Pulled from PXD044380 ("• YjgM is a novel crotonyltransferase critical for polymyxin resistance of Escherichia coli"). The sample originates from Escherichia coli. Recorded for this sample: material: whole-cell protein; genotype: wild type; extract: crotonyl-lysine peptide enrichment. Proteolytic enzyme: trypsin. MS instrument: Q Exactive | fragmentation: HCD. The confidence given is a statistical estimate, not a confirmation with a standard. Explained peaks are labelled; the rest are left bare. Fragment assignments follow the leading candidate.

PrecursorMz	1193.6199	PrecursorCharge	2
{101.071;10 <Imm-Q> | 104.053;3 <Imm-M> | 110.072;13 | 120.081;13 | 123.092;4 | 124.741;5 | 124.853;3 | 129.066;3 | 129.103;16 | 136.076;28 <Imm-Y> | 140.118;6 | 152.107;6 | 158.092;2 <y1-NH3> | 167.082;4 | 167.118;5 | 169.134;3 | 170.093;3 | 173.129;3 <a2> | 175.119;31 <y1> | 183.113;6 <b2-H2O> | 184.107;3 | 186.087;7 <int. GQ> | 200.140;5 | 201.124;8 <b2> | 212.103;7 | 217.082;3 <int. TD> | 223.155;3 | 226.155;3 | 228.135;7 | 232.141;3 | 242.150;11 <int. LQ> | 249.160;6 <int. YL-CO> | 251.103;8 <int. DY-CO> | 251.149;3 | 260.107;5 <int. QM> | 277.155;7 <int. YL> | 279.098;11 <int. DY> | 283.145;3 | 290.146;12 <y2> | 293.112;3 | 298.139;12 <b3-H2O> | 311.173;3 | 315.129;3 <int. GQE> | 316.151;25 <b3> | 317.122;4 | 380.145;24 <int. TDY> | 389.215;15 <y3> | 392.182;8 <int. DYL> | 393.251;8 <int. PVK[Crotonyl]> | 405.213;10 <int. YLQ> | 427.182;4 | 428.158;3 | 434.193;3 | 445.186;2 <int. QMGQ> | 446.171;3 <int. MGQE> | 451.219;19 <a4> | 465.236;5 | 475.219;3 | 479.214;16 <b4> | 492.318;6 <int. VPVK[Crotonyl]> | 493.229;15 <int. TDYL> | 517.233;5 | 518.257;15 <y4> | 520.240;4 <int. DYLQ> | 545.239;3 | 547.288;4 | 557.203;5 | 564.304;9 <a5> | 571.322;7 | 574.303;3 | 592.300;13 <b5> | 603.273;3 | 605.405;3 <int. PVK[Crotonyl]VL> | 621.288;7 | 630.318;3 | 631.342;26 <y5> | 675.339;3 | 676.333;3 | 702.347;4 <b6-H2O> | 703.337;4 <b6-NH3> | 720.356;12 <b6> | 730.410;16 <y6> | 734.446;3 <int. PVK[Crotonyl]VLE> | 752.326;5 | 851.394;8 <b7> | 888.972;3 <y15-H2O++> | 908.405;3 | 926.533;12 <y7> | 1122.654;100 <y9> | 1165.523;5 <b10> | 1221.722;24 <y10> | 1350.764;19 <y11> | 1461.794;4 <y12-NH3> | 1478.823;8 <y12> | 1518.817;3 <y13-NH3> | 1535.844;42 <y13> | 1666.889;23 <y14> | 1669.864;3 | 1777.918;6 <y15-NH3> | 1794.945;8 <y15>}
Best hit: VTDYLQMGQEVPVK[Crotonyl]VLEVDR, 99%
Modified residues: crotonylation on K14 | Molecular formula: C106H172N26O34S | Calculated mass: 2385.2250 Da | Error: +0.1 ppm | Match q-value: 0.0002 | From protein: Polyribonucleotide nucleotidyltransferase (pnp, Q8X9M3) | Protein positions: 662-681 | Protein's organism: Escherichia coli | Stretches of unproven order: V1-T2, P12-V13